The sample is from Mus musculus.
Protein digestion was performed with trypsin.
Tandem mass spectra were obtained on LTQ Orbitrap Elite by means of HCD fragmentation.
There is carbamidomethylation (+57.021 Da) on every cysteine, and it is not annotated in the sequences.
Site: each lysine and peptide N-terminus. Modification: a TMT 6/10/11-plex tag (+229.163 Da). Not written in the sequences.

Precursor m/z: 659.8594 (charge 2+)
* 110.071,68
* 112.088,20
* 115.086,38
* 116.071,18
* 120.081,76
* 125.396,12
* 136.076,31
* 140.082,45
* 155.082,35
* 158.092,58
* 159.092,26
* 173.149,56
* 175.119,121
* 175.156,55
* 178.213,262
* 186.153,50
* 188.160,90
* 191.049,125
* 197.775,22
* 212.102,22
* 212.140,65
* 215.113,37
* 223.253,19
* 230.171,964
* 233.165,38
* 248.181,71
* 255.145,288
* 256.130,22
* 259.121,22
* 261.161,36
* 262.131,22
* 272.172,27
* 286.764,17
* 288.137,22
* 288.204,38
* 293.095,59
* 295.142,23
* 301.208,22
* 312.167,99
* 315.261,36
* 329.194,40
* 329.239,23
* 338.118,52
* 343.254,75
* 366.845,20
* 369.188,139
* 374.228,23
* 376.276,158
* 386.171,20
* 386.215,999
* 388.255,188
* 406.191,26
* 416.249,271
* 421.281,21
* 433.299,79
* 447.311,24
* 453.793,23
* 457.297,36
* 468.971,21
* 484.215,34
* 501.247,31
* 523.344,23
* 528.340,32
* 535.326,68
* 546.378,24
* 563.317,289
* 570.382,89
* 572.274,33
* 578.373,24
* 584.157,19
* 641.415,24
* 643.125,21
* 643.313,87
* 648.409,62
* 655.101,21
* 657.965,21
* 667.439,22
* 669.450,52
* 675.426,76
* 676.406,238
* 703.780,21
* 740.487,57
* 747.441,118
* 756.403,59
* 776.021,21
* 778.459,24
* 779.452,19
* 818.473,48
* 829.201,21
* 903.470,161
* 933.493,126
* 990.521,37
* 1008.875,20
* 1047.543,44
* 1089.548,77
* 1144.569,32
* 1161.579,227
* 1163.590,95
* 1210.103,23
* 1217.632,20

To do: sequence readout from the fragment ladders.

At charge 2+, a precursor m/z of 659.8594 gives a neutral mass of 1317.704 Da.

y series, C-terminal end first, starting from the mass of water plus a proton (19.018):
y1 175.119: +156.101 = R
y2 272.172: +97.053 = P
y3 329.194: +57.022 = G
y4 386.215: +57.021 = G
y5 501.247: +115.032 = D
y6 572.274: +71.027 = A
y7 643.313: +71.039 = A
y8 756.403: +113.090 = L/I
y9 903.470: +147.067 = F
Spacing between the final y ion and MH+: 415.24 = W with the terminal +229.16

Beginning at a proton (1.007), read the b ions from the N-terminus:
b1 416.249: +415.242 = W with the terminal +229.16
b2 563.317: +147.068 = F
b3 676.406: +113.089 = L/I
b4 747.441: +71.035 = A
b5 818.473: +71.032 = A
b6 933.493: +115.020 = D
b7 990.521: +57.028 = G
b8 1047.543: +57.022 = G
Between the last b ion and the whole peptide (MH+ - H2O): 253.16 = possibly P + R

WFIAADGGPR is the matched peptide, and its calculated mass is 1317.703 Da. The mass differences alone cannot distinguish L from I.

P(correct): 0.99
Fragment ions: y4 (386.215) | tag ion (230.171) | b2 (563.317) | y2-17 (255.145) | b1 (416.249) | b3 (676.406) | a1 (388.255) | y9 (903.470) | y4-17 (369.188) | b6 (933.493) | y1 (175.119) | b4 (747.441) | y3-17 (312.167) | y7 (643.313) | Imm-F (120.081) | a2 (535.326) | a3 (648.409) | y8 (756.403) | y1-17 (158.092) | b5 (818.473) | b8 (1047.543) | y3 (329.194) | internal-FI-28 (233.165) | b7 (990.521) | internal-FI (261.161) | internal-GP (155.082) | y5-17 (484.215) | y6 (572.274) | y5 (501.247) | y2 (272.172) | Imm-W (159.092) | internal-GGP (212.102) | Imm-R-17 (112.088)